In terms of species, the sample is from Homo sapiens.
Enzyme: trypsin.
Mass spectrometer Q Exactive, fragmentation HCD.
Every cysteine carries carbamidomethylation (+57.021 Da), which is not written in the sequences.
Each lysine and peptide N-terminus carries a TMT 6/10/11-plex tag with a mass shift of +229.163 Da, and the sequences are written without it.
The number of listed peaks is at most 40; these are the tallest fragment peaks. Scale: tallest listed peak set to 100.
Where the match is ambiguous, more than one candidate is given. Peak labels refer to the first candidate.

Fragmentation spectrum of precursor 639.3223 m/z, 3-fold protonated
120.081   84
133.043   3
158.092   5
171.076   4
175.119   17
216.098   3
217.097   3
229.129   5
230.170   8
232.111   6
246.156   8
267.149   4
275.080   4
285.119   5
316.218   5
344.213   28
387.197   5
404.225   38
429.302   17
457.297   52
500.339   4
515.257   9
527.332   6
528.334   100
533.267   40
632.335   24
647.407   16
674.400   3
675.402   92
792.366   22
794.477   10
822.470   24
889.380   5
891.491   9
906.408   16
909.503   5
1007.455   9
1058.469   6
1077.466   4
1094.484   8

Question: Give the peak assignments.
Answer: 175.119: y1 +R, 246.156: y2 +A, 404.225: y4 +GT, 533.267: y5 +E, 632.335: y6 +V, 792.366: y7 +C, 906.408: y8 +N, 1007.455: y9 +T, 1094.484: y10 +S, 344.213: b1 +N, 457.297: b2 +I, 528.334: b3 +A, 675.402: b4 +F, 822.470: b5 +F, 909.503: b6 +S, 158.092: y1-NH3, 229.129: y2-NH3, 387.197: y4-NH3, 515.257: y5-H2O, 889.380: y8-NH3, 1077.466: y10-NH3, 891.491: b6-H2O, 316.218: a1, 429.302: a2, 500.339: a3, 647.407: a4, 794.477: a5, 216.098: int. TN, 275.080: int. NC, 120.081: imm. F, 133.043: imm. C(cam), 230.170: cleaved tag

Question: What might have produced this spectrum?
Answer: NIAFFSTNCVEGTAR
Estimated probability: 99%
Alternatives: none

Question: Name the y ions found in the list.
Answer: y1, y2, y4, y5, y6, y7, y8, y9 and y10.

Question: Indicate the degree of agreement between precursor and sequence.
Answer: The computed m/z is 639.3226; the error is therefore -0.5 ppm.

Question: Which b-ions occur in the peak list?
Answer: b1, b2, b3, b4, b5 and b6.

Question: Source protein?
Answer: Sodium/potassium-transporting ATPase subunit alpha-1 (ATP1A1, P05023), residues 241 to 255.